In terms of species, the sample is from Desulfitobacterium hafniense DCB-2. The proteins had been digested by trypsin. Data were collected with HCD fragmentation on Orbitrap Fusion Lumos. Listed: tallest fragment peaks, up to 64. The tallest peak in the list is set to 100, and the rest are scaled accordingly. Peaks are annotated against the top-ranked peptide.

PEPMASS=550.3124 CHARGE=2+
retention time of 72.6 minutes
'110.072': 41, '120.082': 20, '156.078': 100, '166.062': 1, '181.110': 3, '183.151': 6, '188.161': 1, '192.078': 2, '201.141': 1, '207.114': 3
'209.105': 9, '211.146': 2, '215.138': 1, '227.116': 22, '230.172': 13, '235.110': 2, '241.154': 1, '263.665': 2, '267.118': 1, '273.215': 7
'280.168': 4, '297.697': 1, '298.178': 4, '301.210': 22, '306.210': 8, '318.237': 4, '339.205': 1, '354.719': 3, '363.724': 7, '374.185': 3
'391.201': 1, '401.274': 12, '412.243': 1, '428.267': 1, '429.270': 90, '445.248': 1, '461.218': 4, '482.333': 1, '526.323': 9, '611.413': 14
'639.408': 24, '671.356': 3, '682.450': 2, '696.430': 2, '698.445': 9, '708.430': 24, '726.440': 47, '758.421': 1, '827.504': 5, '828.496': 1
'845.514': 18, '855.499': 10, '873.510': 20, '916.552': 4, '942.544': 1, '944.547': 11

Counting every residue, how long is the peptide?
Residues: 8.

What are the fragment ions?
  110.07 imm. H
  120.08 imm. F
  156.08 y1
  183.15 internal PI-CO
  207.11 internal SF-CO
  209.11 y2-H2O
  211.15 internal PI
  227.12 y2
  230.17 whole tag
  235.11 internal SF
  273.22 a1
  280.17 internal PIS-H2O
  298.18 internal PIS
  301.21 b1
  339.21 internal QPI
  374.19 y3
  401.27 a2
  412.24 b2-NH3
  429.27 b2
  445.25 internal PISF
  461.22 y4
  526.32 b3
  611.41 a4
  639.41 b4
  671.36 y6
  698.45 a5
  708.43 b5-H2O
  726.44 b5
  845.51 a6
  855.50 b6-H2O
  873.51 b6
  916.55 a7
  944.55 b7

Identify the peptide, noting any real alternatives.
(tmt)-AQPISFAH - 0.99